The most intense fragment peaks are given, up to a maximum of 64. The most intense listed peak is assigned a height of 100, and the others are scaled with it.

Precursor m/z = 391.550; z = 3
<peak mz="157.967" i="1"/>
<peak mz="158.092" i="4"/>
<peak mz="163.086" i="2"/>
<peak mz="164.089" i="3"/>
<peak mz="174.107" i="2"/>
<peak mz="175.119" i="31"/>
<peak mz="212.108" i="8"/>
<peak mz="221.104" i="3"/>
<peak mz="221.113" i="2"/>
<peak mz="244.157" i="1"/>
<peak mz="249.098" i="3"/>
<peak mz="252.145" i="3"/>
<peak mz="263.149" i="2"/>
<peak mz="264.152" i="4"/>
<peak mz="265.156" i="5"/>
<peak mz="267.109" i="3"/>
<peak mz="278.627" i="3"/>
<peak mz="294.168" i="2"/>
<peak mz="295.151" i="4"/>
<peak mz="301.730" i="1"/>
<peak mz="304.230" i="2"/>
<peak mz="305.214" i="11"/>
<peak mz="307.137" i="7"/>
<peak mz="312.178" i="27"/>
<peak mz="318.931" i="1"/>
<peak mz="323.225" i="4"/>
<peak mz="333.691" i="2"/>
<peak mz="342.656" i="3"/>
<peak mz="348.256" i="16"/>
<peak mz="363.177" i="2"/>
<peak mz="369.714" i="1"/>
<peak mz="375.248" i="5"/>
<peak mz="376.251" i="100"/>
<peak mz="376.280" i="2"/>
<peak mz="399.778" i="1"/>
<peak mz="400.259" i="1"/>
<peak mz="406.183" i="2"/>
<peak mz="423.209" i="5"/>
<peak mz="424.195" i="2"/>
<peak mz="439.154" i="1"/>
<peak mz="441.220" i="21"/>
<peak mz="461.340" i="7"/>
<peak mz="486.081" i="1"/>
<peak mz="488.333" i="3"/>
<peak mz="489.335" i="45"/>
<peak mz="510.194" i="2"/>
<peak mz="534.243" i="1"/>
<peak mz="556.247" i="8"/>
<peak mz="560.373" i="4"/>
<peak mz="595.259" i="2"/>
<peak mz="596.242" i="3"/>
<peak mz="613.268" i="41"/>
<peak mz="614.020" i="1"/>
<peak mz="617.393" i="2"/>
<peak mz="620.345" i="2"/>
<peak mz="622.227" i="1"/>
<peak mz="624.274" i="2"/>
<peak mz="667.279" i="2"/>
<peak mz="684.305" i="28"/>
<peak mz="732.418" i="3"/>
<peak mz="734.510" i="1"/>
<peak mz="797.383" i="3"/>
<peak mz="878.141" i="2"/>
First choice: (+304.21)-AIAGDEHR, confident, 99%
Modified residues: a TMTpro tag on the N-terminus
Molecular formula: C43[13C]7H82N14[15N]2O16
Intensity explained: 85%
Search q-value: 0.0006
Source protein: Serine/threonine-protein phosphatase 5 (Ppp5c, Q60676)
Peak identities: 158.092: y_1-NH3, 175.119: y_1, 212.108: y_3-H2O^2, 221.113: y_3^2, 249.098: internal EH-H2O, 267.109: internal EH, 278.627: y_4^2, 294.168: y_2-H2O, 295.151: y_2-NH3, 305.214: whole tag, 307.137: y_5^2, 312.178: y_2, 342.656: y_6^2, 348.256: a_1, 376.251: b_1, 423.209: y_3-H2O, 424.195: y_3-NH3, 439.154: internal GDEH, 441.220: y_3, 461.340: a_2, 489.335: b_2, 556.247: y_4, 560.373: b_3, 595.259: y_5-H2O, 596.242: y_5-NH3, 613.268: y_5, 617.393: b_4, 667.279: y_6-NH3, 684.305: y_6, 732.418: b_5, 797.383: y_7

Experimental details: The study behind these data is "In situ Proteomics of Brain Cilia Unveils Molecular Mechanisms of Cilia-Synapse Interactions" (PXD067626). Sample: Mus musculus. Sample conditions: extract: streptavidin-enriched biotinylated proteins; fraction: fraction 3. Cleaved with trypsin. Fragmentation was carried out by HCD.